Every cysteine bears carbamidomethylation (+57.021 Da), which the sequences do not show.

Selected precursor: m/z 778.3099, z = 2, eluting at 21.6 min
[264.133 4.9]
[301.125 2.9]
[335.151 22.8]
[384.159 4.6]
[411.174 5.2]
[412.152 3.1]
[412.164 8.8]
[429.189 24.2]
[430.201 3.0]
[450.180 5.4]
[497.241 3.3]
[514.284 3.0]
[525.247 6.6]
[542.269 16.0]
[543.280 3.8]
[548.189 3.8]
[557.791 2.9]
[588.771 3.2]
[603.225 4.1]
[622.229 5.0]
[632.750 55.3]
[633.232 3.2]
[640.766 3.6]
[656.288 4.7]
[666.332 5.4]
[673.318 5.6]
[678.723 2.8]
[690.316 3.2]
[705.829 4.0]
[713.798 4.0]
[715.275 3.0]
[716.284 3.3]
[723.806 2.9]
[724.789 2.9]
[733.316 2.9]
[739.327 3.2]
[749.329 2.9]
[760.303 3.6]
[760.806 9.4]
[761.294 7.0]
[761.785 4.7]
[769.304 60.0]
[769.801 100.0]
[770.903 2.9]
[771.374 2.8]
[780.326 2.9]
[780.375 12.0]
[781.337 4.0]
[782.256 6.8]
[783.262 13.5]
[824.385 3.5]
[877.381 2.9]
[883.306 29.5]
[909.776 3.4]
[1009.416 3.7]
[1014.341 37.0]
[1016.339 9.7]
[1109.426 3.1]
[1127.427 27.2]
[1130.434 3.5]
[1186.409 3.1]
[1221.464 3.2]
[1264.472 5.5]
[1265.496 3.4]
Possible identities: {"QYHLMTCGDDCR": "confident, 99%"}
Matched intensity: 71%
Peak identities:
y2	335.151
y3	450.180
y5	622.229
y6	782.256
y7	883.306
y8	1014.341
y9	1127.427
y10	1264.472
y10++	632.750
b3	429.189
b4	542.269
b5	673.318
b10	1221.464
y9-H2O	1109.426
b3-H2O	411.174
b3-NH3	412.164
b4-NH3	525.247
b5-NH3	656.288
a2	264.133
parent-H2O++	769.304
parent-NH3++	769.801

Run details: Sample source (organism): Adineta vaga. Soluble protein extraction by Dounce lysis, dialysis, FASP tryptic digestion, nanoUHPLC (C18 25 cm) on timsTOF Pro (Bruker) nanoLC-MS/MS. Conditions of this sample: material: whole animal soluble protein extract. Proteins were proteolysed with trypsin. Run on timsTOF Pro.